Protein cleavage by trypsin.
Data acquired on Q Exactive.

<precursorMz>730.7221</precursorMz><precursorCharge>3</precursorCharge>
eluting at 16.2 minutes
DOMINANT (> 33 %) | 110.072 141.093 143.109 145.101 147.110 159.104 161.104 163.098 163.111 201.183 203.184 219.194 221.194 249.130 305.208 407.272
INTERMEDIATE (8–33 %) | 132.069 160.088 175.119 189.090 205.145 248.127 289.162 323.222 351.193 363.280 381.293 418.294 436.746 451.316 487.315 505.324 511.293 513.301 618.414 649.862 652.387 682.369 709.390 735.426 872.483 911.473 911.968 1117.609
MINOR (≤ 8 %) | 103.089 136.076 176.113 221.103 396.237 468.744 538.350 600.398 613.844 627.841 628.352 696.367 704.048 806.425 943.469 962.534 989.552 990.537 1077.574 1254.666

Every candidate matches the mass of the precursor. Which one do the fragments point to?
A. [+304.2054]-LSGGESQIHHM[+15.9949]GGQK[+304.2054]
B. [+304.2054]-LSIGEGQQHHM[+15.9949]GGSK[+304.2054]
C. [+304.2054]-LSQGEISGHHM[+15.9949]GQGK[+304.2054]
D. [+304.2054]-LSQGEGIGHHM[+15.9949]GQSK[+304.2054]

B.

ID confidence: near certain, 99%
What each peak is:
y1	451.316
y2	538.350
y4	652.387
y6++	468.744
b1	418.294
b2	505.324
b3	618.414
b7	989.552
b8	1117.609
b9	1254.666
b9++	627.841
b10++	696.367
y5-CH4SO	735.426
y6-CH4SO	872.483
y6-CH4SO++	436.746
b2-H2O	487.315
b3-H2O	600.398
p-CH4SO+++	709.390
H immonium	110.072
whole tag	305.208